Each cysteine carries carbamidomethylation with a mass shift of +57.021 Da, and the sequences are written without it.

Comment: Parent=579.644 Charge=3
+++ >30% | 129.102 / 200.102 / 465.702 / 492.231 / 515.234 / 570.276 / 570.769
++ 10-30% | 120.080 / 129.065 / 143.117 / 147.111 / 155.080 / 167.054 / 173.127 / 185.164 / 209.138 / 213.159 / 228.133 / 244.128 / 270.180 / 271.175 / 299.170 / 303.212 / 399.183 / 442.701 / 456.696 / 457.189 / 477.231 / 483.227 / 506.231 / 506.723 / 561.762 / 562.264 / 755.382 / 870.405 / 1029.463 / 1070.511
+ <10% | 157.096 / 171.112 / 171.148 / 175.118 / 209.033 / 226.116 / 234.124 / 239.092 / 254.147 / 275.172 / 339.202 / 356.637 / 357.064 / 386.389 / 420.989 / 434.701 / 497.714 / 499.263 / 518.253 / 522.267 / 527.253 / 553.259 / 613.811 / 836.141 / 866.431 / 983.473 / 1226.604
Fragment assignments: y1 = 147.111, y2 = 275.172, y4 = 499.263, y7 = 755.382, y8 = 870.405, y9 = 983.473, y10 = 1070.511, y12 = 1226.604, y12^2+ = 613.811, b2 = 129.065, b3 = 200.102, b4 = 299.170, y1-H2O = 129.102, y10-NH3^2+ = 527.253, a4 = 271.175
Possible sequences: {"AGAVVLGVSLDGQASHQK": 0.99}
Molecular formula: C74H125N23O25
Explained intensity: 24%
Protein match: thioredoxin-dependent peroxiredoxin (bcp, A0A0K2GAH9)
Residues: 64-81

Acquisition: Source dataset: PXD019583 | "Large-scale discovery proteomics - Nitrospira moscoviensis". Species sampled: Nitrospira moscoviensis. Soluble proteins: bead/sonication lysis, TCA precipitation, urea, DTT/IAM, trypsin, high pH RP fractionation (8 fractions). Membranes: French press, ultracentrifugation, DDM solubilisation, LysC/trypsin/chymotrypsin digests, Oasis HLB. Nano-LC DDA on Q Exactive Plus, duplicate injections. Experimental condition: run type: fraction series; strain: M-1; genome: NZ_CP011801.1; material: cells; medium: NOB mineral salts medium with nitrite; setting: membrane bioreactor, steady state; extract: soluble protein fraction, high pH reversed-phase fractionated; fraction: high pH fraction 5. Protein digestion was performed with trypsin.